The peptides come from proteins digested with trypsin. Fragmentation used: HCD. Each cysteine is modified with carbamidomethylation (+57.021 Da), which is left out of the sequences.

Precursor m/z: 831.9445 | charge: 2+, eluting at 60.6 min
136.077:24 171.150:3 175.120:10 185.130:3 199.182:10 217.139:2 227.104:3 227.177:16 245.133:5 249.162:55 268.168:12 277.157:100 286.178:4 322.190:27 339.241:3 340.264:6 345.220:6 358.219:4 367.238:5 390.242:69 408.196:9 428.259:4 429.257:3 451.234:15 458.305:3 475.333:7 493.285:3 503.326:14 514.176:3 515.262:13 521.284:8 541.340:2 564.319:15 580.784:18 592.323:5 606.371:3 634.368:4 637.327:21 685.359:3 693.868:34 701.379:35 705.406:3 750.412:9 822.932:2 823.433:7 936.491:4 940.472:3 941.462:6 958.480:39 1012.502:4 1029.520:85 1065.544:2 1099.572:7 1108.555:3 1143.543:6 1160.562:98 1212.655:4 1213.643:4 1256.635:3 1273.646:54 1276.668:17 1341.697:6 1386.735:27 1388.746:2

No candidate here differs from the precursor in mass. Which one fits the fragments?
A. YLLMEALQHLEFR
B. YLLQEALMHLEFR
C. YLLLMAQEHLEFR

Option C: YLLLMAQEHLEFR.

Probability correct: 0.99
Identified fragments:
| m/z | ion |
|---|---|
| 175.120 | y1 |
| 322.190 | y2 |
| 451.234 | y3 |
| 564.319 | y4 |
| 701.379 | y5 |
| 958.480 | y7 |
| 1029.520 | y8 |
| 515.262 | y8(2+) |
| 1160.562 | y9 |
| 580.784 | y9(2+) |
| 1273.646 | y10 |
| 637.327 | y10(2+) |
| 1386.735 | y11 |
| 693.868 | y11(2+) |
| 750.412 | y12(2+) |
| 277.157 | b2 |
| 390.242 | b3 |
| 503.326 | b4 |
| 634.368 | b5 |
| 705.406 | b6 |
| 1099.572 | b9 |
| 1212.655 | b10 |
| 1341.697 | b11 |
| 940.472 | y7-H2O |
| 941.462 | y7-NH3 |
| 1012.502 | y8-NH3 |
| 1143.543 | y9-NH3 |
| 685.359 | y11-NH3(2+) |
| 249.162 | a2 |
| 475.333 | a4 |
| 606.371 | a5 |
| 822.932 | parent-H2O(2+) |
| 823.433 | parent-NH3(2+) |
| 199.182 | internal LL-CO |
| 217.139 | internal LM-CO |
| 227.177 | internal LL |
| 245.133 | internal LM |
| 340.264 | internal LLL |
| 358.219 | internal LLM |
| 429.257 | internal LLMA |
| 136.077 | imm Y |